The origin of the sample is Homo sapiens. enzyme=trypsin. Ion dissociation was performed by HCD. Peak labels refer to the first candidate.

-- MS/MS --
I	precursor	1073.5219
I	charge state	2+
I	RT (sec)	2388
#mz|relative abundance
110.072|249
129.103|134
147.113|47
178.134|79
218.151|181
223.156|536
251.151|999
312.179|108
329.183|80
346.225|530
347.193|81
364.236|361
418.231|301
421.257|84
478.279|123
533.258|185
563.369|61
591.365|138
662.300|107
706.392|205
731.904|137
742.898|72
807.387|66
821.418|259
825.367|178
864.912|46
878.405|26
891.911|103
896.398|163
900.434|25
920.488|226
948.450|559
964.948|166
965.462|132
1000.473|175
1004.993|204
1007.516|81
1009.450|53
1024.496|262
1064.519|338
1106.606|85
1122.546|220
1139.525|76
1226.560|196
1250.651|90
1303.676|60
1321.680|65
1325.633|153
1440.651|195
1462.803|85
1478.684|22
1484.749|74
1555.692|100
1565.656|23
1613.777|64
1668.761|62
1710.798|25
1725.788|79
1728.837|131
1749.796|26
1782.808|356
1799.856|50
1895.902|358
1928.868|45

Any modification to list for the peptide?
Yes, this peptide carries deamidation on N11.

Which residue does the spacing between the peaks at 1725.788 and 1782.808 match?
A difference of 57.020 is observed; it matches glycine (G), residue mass 57.021.

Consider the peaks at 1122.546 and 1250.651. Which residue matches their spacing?
The interval measures 128.105 and matches lysine (K), residue mass 128.095.

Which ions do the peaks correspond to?
110.072 (imm H), 129.103 (y1-H2O), 147.113 (y1), 218.151 (y2), 223.156 (a2), 251.151 (b2), 329.183 (y3-H2O), 346.225 (b3-H2O), 347.193 (y3), 364.236 (b3), 418.231 (y4), 421.257 (b4), 478.279 (b5), 533.258 (y5), 563.369 (a6), 591.365 (b6), 662.300 (y6), 706.392 (b7), 807.387 (b15²⁺), 821.418 (b8), 825.367 (y7), 864.912 (b16²⁺), 891.911 (y17²⁺), 896.398 (y8), 900.434 (b17²⁺), 920.488 (b9), 948.450 (y18²⁺), 964.948 (b18²⁺), 1000.473 (b19²⁺), 1004.993 (y19²⁺), 1007.516 (b10), 1024.496 (y9), 1064.519 (precursor-H2O²⁺), 1122.546 (b11), 1139.525 (y10), 1226.560 (y11), 1250.651 (b12), 1303.676 (b13-H2O), 1321.680 (b13), 1325.633 (y12), 1440.651 (y13), 1484.749 (b14), 1555.692 (y14), 1613.777 (b15), 1668.761 (y15), 1710.798 (b16-H2O), 1725.788 (y16), 1782.808 (y17), 1799.856 (b17), 1895.902 (y18)

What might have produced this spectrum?
HLIGGLDDVSN(+0.98)KAYEDAEAK
Posterior probability: 99%

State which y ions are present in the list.
y1, y2, y3, y4, y5, y6, y7, y8, y9, y10, y11, y12, y13, y14, y15, y16, y17, y18 and y19.

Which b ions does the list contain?
b2, b3, b4, b5, b6, b7, b8, b9, b10, b11, b12, b13, b14, b15, b16, b17, b18 and b19.